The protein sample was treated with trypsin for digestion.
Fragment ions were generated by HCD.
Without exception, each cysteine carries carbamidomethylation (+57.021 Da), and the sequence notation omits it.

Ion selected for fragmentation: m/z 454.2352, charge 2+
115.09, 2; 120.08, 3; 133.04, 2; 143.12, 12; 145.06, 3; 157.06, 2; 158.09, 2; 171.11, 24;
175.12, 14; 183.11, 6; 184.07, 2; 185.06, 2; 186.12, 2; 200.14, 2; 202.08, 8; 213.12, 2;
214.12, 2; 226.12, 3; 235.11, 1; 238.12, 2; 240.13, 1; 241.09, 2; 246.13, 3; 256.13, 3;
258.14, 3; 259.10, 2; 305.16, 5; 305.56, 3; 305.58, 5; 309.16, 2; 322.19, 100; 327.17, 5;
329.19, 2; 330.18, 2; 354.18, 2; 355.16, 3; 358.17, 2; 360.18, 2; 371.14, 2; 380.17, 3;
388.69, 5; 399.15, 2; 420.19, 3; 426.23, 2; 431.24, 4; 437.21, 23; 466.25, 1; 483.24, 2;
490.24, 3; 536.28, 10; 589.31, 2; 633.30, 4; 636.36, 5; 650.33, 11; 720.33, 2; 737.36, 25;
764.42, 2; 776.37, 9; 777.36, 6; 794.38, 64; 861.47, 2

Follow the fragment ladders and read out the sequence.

Precursor record: m/z 454.2352 | charge 2+ | neutral mass 906.456 Da.

Here is the y series, read from the C-terminus and starting from water plus a proton (19.018):
y1 175.12: +156.10 = R
y2 322.19: +147.07 = F
y3 437.21: +115.02 = D
y4 536.28: +99.07 = V
y5 650.33: +114.05 = N
y6 737.36: +87.03 = S
y7 794.38: +57.02 = G
Last y ion to whole peptide (MH+): 113.08 = L/I

The b ions, taken from the N-terminus, build up from a proton (1.007):
b2 171.11: +170.10 = a gap that fits A + V, or G + L/I (order open)
b3 258.14: +87.03 = S

We match the spectrum to LGSNVDFR, calculated mass 906.456 Da. These steps cannot tell L from I.

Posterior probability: 0.99
Peak assignments: 175.12 = y(1), 322.19 = y(2), 437.21 = y(3), 536.28 = y(4), 650.33 = y(5), 737.36 = y(6), 794.38 = y(7), 171.11 = b(2), 258.14 = b(3), 158.09 = y(1)-NH3, 305.16 = y(2)-NH3, 420.19 = y(3)-NH3, 633.30 = y(5)-NH3, 720.33 = y(6)-NH3, 360.18 = y(6)-H2O^2, 776.37 = y(7)-H2O, 388.69 = y(7)-H2O^2, 240.13 = b(3)-H2O, 354.18 = b(4)-H2O, 355.16 = b(4)-NH3, 143.12 = a(2), 145.06 = int. GS, 184.07 = int. SN-H2O, 186.12 = int. NV-CO, 202.08 = int. SN, 214.12 = int. NV, 241.09 = int. GSN-H2O, 259.10 = int. GSN, 358.17 = int. GSNV, 120.08 = immonium F, 777.36 = y(7)-H2O iso1